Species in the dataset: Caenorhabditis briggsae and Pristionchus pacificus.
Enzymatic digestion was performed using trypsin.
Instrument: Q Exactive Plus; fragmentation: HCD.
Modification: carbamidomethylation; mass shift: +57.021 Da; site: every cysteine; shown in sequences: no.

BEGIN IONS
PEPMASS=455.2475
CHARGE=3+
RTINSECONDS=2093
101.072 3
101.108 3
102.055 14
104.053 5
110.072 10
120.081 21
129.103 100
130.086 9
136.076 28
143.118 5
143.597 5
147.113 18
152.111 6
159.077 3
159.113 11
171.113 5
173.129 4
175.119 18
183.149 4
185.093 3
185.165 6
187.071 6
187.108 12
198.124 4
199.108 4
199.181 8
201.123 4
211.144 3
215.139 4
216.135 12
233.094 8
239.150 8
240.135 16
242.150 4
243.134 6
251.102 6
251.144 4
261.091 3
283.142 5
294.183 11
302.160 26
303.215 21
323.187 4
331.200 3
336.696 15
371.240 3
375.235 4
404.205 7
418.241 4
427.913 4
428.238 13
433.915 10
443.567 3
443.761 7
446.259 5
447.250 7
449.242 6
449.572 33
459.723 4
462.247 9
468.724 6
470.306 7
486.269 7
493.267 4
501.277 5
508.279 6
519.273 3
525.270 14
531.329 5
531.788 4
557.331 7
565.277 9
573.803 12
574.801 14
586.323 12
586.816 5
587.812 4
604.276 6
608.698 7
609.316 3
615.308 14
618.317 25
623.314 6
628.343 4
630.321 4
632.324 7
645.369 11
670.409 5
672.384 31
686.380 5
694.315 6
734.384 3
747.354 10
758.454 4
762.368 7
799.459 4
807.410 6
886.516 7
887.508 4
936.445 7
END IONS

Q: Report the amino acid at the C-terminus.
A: R = arginine.

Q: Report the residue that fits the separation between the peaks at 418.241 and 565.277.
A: The two peaks differ by 147.036; this matches methionine (M) with oxidation, residue mass 147.035.

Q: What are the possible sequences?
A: KSVIELEM[Oxidation]DKR - 0.99

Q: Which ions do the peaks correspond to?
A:
ion	m/z
a1+	101.108
Imm-E	102.055
Imm-M	104.053
y2-NH3++	143.597
y2++	152.111
y1+	175.119
b2-H2O+	198.124
b2-NH3+	199.108
b2+	216.135
y4-CH4SO++	251.144
y4++	283.142
y2+	303.215
y6++	404.205
y3+	418.241
precursor-CH4SO+++	433.915
precursor-H2O+++	449.242
precursor-NH3+++	449.572
y7-H2O++	459.723
y7++	468.724
y8-CH4SO++	493.267
y4-CH4SO+	501.277
y8++	525.270
b5+	557.331
y4+	565.277
y9++	574.801
y10-CH4SO++	586.323
y10-H2O++	609.316
y10++	618.317
y5-CH4SO+	630.321
b6+	670.409
y5+	694.315
b7+	799.459
y6+	807.410
y7+	936.445
Another precursor seems to contribute: SKMEGAINDIKR/3 at m/z 454.58, with y4+ 531.329, b6+ 604.276, y5+ 645.369, y6+ 758.454, y8+ 886.516